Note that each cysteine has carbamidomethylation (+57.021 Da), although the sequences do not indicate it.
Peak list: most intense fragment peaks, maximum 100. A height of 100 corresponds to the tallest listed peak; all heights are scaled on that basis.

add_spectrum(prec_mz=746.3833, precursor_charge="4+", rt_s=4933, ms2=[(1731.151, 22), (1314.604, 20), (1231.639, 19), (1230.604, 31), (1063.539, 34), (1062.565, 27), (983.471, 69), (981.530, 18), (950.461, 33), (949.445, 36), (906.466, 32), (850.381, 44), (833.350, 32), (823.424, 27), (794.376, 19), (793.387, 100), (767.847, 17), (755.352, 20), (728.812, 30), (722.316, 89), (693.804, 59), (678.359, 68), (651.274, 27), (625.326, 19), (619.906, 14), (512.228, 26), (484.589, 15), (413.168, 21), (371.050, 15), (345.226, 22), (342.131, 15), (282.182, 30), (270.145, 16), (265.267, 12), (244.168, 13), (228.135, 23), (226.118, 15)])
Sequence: DKPEDAVLDVQGIATVTPAIVQACTQDK (confidence 90%)
Monoisotopic mass: 2981.5016 Da | Mass error: +0.8 ppm | Share of listed intensity explained: 52% | Bond coverage: 7 of 27 | Neutral mass: 2981.504 Da
Fragment matches: 226.12 = b2-H2O, 228.14 = internal VQ, 270.15 = internal TPA, 282.18 = internal PAI, 342.13 = internal PED, 413.17 = internal PEDA, 625.33 = internal PEDAVL, 651.27 = y5, 722.32 = y6, 755.35 = b7, 793.39 = y15-NH3^2, 833.35 = y7-NH3, 850.38 = y7, 949.45 = y8, 983.47 = b9, 1230.60 = y11
Likely co-fragmented peptide: APAMMAGHSLGEYSALVCAGVIDFADAVR (4+), giving 345.23 = y3, 678.36 = y6, 906.47 = y8, 1062.57 = y10

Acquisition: Sample conditions: organism: Bacillus sp. Digestion was done with trypsin.